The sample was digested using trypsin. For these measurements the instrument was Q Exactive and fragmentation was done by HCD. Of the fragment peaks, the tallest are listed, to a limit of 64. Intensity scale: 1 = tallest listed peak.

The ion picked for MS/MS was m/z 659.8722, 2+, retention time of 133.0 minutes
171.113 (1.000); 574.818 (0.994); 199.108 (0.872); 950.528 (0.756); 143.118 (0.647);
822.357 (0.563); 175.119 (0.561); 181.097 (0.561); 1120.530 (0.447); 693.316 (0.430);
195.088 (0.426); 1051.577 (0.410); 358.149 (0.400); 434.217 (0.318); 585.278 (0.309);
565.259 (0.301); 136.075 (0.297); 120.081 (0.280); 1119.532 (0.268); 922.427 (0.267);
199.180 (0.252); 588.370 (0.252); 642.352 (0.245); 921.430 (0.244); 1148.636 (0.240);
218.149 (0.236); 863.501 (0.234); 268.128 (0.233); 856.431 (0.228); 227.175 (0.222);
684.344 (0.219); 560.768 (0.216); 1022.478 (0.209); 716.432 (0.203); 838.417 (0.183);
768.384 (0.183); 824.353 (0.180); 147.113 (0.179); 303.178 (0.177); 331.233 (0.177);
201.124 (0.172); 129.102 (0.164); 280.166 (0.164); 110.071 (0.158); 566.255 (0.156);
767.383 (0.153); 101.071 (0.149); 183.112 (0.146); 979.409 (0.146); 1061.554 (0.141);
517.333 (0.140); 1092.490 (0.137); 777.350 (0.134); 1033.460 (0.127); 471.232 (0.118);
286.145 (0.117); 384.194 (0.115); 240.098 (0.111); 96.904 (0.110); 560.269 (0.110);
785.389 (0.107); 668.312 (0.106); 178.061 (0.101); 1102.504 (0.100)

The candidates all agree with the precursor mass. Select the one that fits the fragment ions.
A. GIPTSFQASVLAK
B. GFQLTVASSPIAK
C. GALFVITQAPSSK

GIPTSFQASVLAK, candidate A. Matches among the b and y ions: 12 for A, 3 for B and 1 for C.

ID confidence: very high
Fragment annotation: 171.11 b2, 574.82 y11^2, 950.53 y9, 143.12 a2, 1051.58 y10, 120.08 imm. F, 588.37 y6, 1148.64 y11, 218.15 y2, 863.50 y8, 716.43 y7, 147.11 y1, 331.23 y3, 201.12 y2-NH3, 129.10 y1-H2O, 101.07 imm. Q, 517.33 y5, 785.39 b8-NH3